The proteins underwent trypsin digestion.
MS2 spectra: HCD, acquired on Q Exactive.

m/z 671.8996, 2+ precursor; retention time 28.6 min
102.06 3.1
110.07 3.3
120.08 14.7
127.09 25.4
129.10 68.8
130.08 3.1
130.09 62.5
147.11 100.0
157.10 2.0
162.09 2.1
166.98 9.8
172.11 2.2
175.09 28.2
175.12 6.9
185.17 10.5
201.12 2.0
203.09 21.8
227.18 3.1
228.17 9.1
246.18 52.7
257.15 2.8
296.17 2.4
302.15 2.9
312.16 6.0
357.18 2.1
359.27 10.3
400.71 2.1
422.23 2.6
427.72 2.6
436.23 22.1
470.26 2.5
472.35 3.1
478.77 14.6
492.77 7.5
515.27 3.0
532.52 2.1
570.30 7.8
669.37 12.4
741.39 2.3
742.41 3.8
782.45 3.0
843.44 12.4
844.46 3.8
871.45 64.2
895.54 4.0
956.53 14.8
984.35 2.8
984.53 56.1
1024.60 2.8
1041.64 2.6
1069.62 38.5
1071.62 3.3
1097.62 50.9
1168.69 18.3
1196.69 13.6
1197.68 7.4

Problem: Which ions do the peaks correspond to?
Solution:
102.06,imm(E)
129.10,y1-H2O
130.09,y1-NH3
147.11,y1
157.10,internal VG
175.09,a2
203.09,b2
227.18,internal LL
228.17,y2-H2O
246.18,y2
302.15,b3
357.18,internal LNE
359.27,y3
427.72,b8-NH3^2+
436.23,b8^2+
470.26,internal LNEL
472.35,y4
492.77,b9^2+
515.27,b5
742.41,b7
871.45,b8
956.53,a9
984.53,b9
1041.64,y9
1069.62,a10
1097.62,b10
1168.69,a11
1196.69,b11

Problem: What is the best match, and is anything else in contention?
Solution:
1. AMVGRLNELLVK, 0.99

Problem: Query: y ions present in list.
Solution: y1, y2, y3, y4 and y9.